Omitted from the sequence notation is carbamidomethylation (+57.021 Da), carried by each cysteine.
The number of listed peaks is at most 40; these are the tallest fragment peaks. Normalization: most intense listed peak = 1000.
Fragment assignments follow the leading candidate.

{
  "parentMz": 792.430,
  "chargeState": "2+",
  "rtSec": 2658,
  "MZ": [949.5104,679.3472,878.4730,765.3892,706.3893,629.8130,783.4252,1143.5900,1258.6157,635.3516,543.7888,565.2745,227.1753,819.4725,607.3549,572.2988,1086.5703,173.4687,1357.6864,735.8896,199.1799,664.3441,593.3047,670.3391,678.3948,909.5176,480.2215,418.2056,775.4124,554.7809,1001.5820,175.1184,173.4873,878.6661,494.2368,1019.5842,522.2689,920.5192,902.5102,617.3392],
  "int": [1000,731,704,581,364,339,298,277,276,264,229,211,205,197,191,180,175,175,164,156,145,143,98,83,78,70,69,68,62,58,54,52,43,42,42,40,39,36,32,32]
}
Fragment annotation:
| m/z | ion |
|---|---|
| 175.1184 | y1 |
| 199.1799 | a2 |
| 227.1753 | b2 |
| 418.2056 | y3 |
| 543.7888 | y9++ |
| 565.2745 | y4 |
| 572.2988 | y10++ |
| 607.3549 | a6 |
| 617.3392 | b6-H2O |
| 629.8130 | y11++ |
| 635.3516 | b6 |
| 664.3441 | y5 |
| 670.3391 | y12-H2O++ |
| 678.3948 | a7 |
| 679.3472 | y12++ |
| 706.3893 | b7 |
| 735.8896 | y13++ |
| 765.3892 | y6 |
| 783.4252 | precursor-H2O++ |
| 819.4725 | b8 |
| 878.4730 | y7 |
| 902.5102 | b9-H2O |
| 920.5192 | b9 |
| 949.5104 | y8 |
| 1001.5820 | b10-H2O |
| 1019.5842 | b10 |
| 1086.5703 | y9 |
| 1143.5900 | y10 |
| 1258.6157 | y11 |
| 1357.6864 | y12 |
Sequence: LIVDGHAITVFNER 99%
Modifications: none | Elemental formula: C71H114N20O21 | Calculated mass: 1582.8467 Da | Explained intensity: 91% | Protein match: Glyceraldehyde-3-phosphate dehydrogenase (SJAG_06622, T0S0Y2) | Residues: 67-80 | Taxon: Schizosaccharomyces japonicus | Measured neutral mass: 1582.845 Da

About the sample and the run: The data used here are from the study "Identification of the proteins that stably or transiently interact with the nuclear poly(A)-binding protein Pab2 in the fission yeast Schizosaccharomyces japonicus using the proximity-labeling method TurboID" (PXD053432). Biological source: Schizosaccharomyces japonicus. Cells lysed in RIPA buffer; biotinylated proteins captured on streptavidin beads, trypsin-digested, desalted on SOLAµ plates; label-free nanoLC-MS/MS (Easy-nLC 1200, 60-min C18 gradient) on Orbitrap Fusion; MaxQuant search. Experimental condition: material: vegetative cells; genotype: parental strain (untagged); treatment: no bait (parental control); extract: streptavidin enrichment of biotinylated proteins. enzyme=trypsin. Precursors were fragmented using HCD; instrument: Orbitrap Fusion.